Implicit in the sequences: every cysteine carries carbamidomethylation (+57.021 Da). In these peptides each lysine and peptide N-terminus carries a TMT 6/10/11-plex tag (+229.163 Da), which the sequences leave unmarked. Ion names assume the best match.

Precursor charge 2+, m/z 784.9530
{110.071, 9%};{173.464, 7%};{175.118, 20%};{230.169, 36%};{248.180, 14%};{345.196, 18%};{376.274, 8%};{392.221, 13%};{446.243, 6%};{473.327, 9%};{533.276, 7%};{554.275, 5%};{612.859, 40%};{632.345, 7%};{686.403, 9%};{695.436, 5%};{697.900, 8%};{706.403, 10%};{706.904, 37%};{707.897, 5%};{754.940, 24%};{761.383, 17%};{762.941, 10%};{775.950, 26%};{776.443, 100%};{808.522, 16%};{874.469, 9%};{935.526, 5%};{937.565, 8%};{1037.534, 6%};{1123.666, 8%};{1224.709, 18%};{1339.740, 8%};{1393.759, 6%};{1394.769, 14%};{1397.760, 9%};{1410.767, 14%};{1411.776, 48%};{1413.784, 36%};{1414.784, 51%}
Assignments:
- y1 +R, 175.118
- y3 +YK, 695.436
- y4 +I, 808.522
- y5 +E, 937.565
- y7 +SV, 1123.666
- y8 +T, 1224.709
- y8(2+), 612.859
- b1 +D, 345.196
- b2 +T, 446.243
- b3 +S, 533.276
- b4 +V, 632.345
- b5 +E, 761.383
- b6 +I, 874.469
- b7 +Y, 1037.534
- b8(2+) +K, 697.900
- precursor-18(2+), 775.950
- precursor-17(2+), 776.443
- cleaved tag, 230.169
Peptide: DTSVEIYKR (confident)
Modified residues: only the fixed ones
Formula: C64[13C]8H119N15[15N]2O21
Monoisotopic mass: 1567.8976 Da
Intensity explained: 50%
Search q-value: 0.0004
Source protein: Actin-related protein 2/3 complex subunit (CTHT_0054040, G0SBL8)
Neutral mass: 1567.891 Da

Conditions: Origin (species): Thermochaetoides thermophila. Conditions of this sample: strain: CGMCC 3.17990; material: mycelium; medium: CCM medium; time: 3 days growth; temperature: 30, 50 and 55 °C mixed in one TMT set; fraction: 2. Enzymatic digestion was performed using trypsin. Mass spectrometer Q Exactive Plus, fragmentation HCD.